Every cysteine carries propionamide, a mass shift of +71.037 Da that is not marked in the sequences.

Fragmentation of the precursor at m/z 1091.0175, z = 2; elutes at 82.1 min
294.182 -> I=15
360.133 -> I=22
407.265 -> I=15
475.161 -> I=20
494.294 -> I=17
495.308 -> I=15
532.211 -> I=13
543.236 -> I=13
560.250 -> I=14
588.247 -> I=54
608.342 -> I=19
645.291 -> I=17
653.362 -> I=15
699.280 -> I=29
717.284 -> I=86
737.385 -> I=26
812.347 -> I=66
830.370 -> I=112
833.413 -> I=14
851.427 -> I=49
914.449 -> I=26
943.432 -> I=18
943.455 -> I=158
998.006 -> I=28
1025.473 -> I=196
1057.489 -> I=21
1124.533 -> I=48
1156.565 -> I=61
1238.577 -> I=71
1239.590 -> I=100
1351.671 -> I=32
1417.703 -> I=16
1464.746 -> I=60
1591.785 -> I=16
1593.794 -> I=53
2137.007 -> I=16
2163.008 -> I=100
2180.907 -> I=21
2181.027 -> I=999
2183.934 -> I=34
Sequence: GQCDLELINVCNENSLFK (confidence 99%)
Mods: only the fixed ones
Elemental formula: C92H149N25O32S2
Error: -1.7 ppm
Protein: Clathrin heavy chain 1 (CLTC, Q00610)
Taxon: Homo sapiens
Neutral mass: 2180.020 Da
Order not shown by the fragments: G1-C3, F17-K18
Ions assigned: 294.182 y2 | 407.265 y3 | 494.294 y4 | 608.342 y5 | 737.385 y6 | 851.427 y7 | 1025.473 y8 | 1124.533 y9 | 1238.577 y10 | 1351.671 y11 | 1464.746 y12 | 1593.794 y13 | 360.133 b3 | 475.161 b4 | 588.247 b5 | 717.284 b6 | 830.370 b7 | 943.455 b8 | 1057.489 b9 | 1156.565 b10 | 833.413 y7-H2O | 699.280 b6-H2O | 560.250 a5 | 2181.027 parent | 532.211 int. CDLE | 1239.590 y10+i

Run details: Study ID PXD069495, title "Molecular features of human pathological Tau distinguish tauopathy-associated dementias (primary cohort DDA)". The sample was prepared from Homo sapiens. Digestion enzyme: trypsin. Run on timsTOF Pro.